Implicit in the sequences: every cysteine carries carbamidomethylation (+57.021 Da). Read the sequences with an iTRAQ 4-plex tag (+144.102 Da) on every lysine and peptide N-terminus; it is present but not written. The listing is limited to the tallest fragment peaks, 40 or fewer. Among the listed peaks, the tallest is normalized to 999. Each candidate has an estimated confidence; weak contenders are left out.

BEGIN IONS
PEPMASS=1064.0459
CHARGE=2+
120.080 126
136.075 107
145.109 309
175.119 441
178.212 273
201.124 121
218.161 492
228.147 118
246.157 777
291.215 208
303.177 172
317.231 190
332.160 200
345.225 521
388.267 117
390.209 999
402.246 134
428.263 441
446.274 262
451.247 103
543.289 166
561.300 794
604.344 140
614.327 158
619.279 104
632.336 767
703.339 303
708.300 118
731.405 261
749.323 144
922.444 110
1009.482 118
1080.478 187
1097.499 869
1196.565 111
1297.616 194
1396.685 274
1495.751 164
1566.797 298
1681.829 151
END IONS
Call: TVTN(+0.98)AVVTVPAYFNDSQR
Conf.: confident, 99%
Alternative assignments: none
Chemical formula: C91[13C]3H147N24[15N]O31
Precursor mass error: +0.3 ppm
Matched intensity: 87%
Cleavages seen: 13 of 17
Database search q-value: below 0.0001
Protein match: Heat shock cognate 71 kDa protein (Hspa8, P63017)
Taxon: Mus musculus
What each peak is: 120.080 imm. F | 136.075 imm. Y | 145.109 whole tag | 175.119 y1 | 201.124 internal VT | 218.161 a1 | 246.157 b1 | 303.177 y2 | 317.231 a2 | 332.160 internal PAY | 345.225 b2 | 390.209 y3 | 428.263 b3-H2O | 446.274 b3 | 543.289 b4-H2O | 561.300 b4 | 604.344 a5 | 614.327 b5-H2O | 619.279 y5 | 632.336 b5 | 708.300 internal PAYFND | 731.405 b6 | 749.323 y6-NH3 | 1080.478 y9-NH3 | 1097.499 y9 | 1196.565 y10 | 1297.616 y11 | 1396.685 y12 | 1495.751 y13 | 1566.797 y14 | 1681.829 y15

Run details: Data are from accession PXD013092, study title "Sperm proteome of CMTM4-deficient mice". The analysed material came from Mus musculus. Sample conditions: material: sperm; itraq mix: Cmtm4 knockout and wild type. Peptides were generated by digestion with trypsin. The instrument used was Q Exactive.